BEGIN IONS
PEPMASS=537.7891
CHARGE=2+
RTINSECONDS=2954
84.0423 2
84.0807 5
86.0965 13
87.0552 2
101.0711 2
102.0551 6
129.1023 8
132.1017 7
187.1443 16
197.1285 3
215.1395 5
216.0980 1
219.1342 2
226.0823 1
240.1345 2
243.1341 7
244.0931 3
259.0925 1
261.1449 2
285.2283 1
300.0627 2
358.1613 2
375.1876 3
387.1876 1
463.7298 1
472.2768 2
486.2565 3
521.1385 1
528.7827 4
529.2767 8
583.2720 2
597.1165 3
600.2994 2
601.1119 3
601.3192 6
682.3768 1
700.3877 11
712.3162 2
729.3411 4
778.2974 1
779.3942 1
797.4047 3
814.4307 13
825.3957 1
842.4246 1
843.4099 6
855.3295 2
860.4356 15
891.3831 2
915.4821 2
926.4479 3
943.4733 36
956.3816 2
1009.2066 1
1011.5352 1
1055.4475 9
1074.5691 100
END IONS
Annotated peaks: 132.10 (y1 +L); 261.14 (y2 +E); 375.19 (y3 +N); 860.44 (y7); 215.14 (b2 +TL); 472.28 (b4 +KE); 601.32 (b5 +E); 700.39 (b6 +V); 814.43 (b7 +N); 943.47 (b8 +E); 243.13 (y2-H2O); 358.16 (y3-NH3); 842.42 (y7-H2O); 843.41 (y7-NH3); 197.13 (b2-H2O); 682.38 (b6-H2O); 797.40 (b7-NH3); 926.45 (b8-NH3); 463.73 (b8-NH3^2); 187.14 (a2); 915.48 (a8); 528.78 (parent-H2O^2); 529.28 (parent-NH3^2); 1074.57 (parent); 216.10 (NE-CO internal); 226.08 (NE-H2O internal); 244.09 (NE internal); 259.09 (EE internal); 387.19 (KEE internal); 486.26 (KEEV internal); 84.08 (immonium K-NH3); 86.10 (immonium L/I); 87.06 (immonium N); 102.06 (immonium E)
Interpretation: TLKEEVNEL
Reliability: 99%
Elemental formula: C46H79N11O18 | Precursor error: +3.0 ppm | Intensity explained: 84% | Protein: Protein Spindly (SPDL1, Q96EA4) | Taxon: Homo sapiens | Observed mass: 1073.564 Da

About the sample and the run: The sample analysed here came from Homo sapiens. Conditions of this sample: run type: fraction series; strain: SK-N-MC expressing HLA-A*02:01; material: cells; health: Ewing sarcoma; treatment: untreated; extract: HLA class I peptides (bb7.2 immunoprecipitation); fraction: 7. Take into account that no protease digestion was applied to these peptides. Mass spectrometer: Orbitrap Fusion.